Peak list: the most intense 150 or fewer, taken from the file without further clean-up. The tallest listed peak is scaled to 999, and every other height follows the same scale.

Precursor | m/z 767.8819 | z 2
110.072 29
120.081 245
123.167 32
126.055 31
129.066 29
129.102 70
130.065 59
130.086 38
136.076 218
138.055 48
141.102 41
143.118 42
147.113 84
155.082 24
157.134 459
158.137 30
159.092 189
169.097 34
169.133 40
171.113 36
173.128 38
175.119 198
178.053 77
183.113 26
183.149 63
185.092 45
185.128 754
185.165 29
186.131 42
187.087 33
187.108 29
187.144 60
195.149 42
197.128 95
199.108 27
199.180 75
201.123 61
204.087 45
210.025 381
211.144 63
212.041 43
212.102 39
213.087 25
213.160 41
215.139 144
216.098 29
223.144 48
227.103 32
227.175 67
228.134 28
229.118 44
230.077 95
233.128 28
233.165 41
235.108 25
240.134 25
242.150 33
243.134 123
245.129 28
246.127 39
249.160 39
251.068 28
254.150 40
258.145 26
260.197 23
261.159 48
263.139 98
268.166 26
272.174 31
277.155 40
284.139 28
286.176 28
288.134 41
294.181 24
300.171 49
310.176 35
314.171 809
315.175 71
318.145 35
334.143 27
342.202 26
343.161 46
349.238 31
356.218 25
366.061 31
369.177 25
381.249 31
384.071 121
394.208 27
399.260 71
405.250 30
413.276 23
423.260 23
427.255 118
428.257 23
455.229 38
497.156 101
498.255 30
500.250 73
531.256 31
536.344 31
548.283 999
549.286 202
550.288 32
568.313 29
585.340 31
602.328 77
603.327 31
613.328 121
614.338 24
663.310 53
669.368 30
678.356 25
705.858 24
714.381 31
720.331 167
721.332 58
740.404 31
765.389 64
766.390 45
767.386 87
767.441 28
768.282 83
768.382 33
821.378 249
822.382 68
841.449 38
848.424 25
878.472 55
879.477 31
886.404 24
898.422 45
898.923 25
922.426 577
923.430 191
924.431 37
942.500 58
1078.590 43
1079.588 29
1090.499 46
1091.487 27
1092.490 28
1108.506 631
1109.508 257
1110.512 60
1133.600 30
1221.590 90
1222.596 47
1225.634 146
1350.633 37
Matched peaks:
120.081 → F immonium
157.134 → a2
158.137 → a2 M+1
159.092 → W immonium
175.119 → y1
185.092 → int(DP-CO)
185.128 → b2
186.131 → b2 M+1
213.087 → int(DP)
215.139 → int(LE-CO)
243.134 → int(LE)
245.129 → int(PF)
272.174 → int(IW-CO)
286.176 → a3
288.134 → int(WT)
300.171 → int(IW)
314.171 → b3
315.175 → b3 M+1
356.218 → int(LEI)
399.260 → a4
427.255 → b4
428.257 → b4 M+1
531.256 → y4-NH3
548.283 → y4
549.286 → y4 M+1
550.288 → y4 M+2
585.340 → a5
613.328 → b5
663.310 → y5
714.381 → b6
720.331 → y6
721.332 → y6 M+1
821.378 → y7
822.382 → y7 M+1
922.426 → y8
923.430 → y8 M+1
924.431 → y8 M+2
1090.499 → y9-H2O
1091.487 → y9-NH3
1092.490 → y9-NH3 M+1
1108.506 → y9
1109.508 → y9 M+1
1110.512 → y9 M+2
1221.590 → y10
1222.596 → y10 M+1
1350.633 → y11
Assignment: ALEIWTTGDPFER
ID confidence: 99%
Close rivals: -
Modified residues: none; Molecular formula: C70H103N17O22; Calculated monoisotopic mass: 1533.7464 Da; Mass error: +1.9 ppm; Matched intensity: 60%; From protein: Uncharacterized protein (PLOB_00035878, A0ABN8P814); Measured neutral mass: 1533.749 Da; Residues the ladder does not order: A1-L2, P10-E12

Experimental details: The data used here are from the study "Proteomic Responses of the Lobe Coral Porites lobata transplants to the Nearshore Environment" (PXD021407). The biological material was derived from Porites lobata. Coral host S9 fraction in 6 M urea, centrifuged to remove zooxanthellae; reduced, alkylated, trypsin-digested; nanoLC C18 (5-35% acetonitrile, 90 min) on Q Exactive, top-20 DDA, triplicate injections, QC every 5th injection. Enzymatic digestion was performed using trypsin. Instrument = Q Exactive; fragmentation = HCD.